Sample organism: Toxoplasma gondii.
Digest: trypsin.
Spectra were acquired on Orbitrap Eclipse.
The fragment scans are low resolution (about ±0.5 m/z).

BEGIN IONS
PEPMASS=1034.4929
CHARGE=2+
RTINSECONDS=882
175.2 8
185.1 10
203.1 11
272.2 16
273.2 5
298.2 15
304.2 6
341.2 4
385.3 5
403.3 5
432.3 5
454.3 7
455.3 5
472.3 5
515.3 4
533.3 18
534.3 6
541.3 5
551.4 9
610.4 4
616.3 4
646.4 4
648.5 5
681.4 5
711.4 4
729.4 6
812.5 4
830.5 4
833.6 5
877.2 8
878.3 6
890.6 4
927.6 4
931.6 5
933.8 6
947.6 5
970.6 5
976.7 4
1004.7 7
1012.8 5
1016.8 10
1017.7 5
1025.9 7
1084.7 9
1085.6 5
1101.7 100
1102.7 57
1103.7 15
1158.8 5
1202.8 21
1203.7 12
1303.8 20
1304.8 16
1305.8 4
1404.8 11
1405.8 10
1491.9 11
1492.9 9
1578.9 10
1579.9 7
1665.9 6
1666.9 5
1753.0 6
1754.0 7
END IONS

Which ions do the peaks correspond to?
175.2 a2, 185.1 b2-H2O, 203.1 b2, 298.2 b3-H2O, 304.2 y2, 385.3 b4-H2O, 403.3 b4, 432.3 y3, 472.3 b5-H2O, 533.3 y4, 534.3 y4 iso1, 551.4 y10^2+, 646.4 b7-H2O, 648.5 y5, 833.6 y16^2+, 877.2 y17^2+, 890.6 y7, 947.6 y8, 1004.7 y9, 1084.7 y10-NH3, 1085.6 y10-NH3 iso1, 1101.7 y10, 1102.7 y10 iso1, 1202.8 y11, 1203.7 y11 iso1, 1303.8 y12, 1304.8 y12 iso1, 1404.8 y13, 1405.8 y13 iso1, 1491.9 y14, 1492.9 y14 iso1, 1578.9 y15, 1579.9 y15 iso1, 1665.9 y16, 1666.9 y16 iso1, 1753.0 y17, 1754.0 y17 iso1

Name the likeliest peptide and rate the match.
TTLSSSSTTTPGGNQDTKRE (99%)

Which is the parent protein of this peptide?
Uncharacterized protein (TGME49_286650, S8F8D1), residues 166 to 185.

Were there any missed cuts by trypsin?
No cut occurred after K18 and R19, so the count is 2.